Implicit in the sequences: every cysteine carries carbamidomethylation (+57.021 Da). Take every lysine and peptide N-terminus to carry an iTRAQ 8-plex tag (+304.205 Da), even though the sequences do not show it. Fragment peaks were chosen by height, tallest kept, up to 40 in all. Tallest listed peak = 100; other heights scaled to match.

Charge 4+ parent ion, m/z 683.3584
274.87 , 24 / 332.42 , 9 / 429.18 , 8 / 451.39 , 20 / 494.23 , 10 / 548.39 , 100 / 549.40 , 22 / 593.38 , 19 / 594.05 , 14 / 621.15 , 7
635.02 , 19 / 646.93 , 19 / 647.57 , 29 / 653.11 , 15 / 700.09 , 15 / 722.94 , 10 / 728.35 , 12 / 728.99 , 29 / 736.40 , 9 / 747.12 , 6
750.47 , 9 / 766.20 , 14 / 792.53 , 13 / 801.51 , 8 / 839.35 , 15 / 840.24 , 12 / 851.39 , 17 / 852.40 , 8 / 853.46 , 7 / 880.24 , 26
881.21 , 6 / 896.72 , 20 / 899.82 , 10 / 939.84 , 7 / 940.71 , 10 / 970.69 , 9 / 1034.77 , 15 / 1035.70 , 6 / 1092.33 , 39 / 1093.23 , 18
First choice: GEM[+15.9949]DKFPTFNFEDPK
Match confidence: 0.99
Modifications: oxidation on M3; Formula: C103[13C]21H188N27[15N]3O36S; Monoisotopic mass: 2729.4139 Da; Bonds covered: 9 of 14; Protein: ATP synthase peripheral stalk subunit F6, mitochondrial (Atp5pf, P21571); Order not shown by the fragments: G1-K5, P7-T8
Peak identities:
mz,ion
274.87,y2^2
332.42,y3^2
451.39,y1
548.39,y2
549.40,y2 13C
593.38,b5^2
700.09,y9^2
766.20,b8^2
792.53,y4
839.35,b9^2
896.72,b10^2
939.84,y5
1034.77,b12^2
1092.33,b13^2

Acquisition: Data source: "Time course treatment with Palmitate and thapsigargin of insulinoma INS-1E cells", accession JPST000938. Material from Rattus rattus was analysed. Conditions of this sample: material: INS-1E insulinoma cells; strain: INS-1E. Proteolytic enzyme: trypsin. Note that the data were acquired on LTQ Orbitrap Velos with CID fragmentation. Fragment m/z values are accurate only to about 0.5.